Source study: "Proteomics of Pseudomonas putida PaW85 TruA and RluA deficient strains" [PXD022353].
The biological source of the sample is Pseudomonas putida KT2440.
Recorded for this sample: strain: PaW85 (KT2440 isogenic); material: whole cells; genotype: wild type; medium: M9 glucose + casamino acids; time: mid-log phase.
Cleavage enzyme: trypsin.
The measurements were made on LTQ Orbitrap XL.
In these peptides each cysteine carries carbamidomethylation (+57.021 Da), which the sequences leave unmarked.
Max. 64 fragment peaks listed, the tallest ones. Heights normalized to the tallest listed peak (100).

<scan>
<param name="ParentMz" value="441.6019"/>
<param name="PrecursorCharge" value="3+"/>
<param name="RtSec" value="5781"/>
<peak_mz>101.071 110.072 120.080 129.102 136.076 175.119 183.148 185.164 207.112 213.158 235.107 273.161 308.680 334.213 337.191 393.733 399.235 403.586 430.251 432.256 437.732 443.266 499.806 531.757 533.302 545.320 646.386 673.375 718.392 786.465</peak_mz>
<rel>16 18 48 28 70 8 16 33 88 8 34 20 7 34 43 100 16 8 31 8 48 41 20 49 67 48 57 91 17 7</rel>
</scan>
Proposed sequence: NPILVIGAGANRK
Probability: 0.99
Mods: none
Chemical formula: C58H103N19O16
Calculated monoisotopic mass: 1321.7830 Da
Explained intensity: 38%
Order not fixed by the main ion series: P2-I3, G9-K13
Ions assigned:
129.102 → y1-H2O+
273.161 → y5++
308.680 → y6++
337.191 → y7++
393.733 → y8++
403.586 → y12+++
443.266 → y9++
499.806 → y10++
545.320 → y5+
673.375 → y7+
786.465 → y8+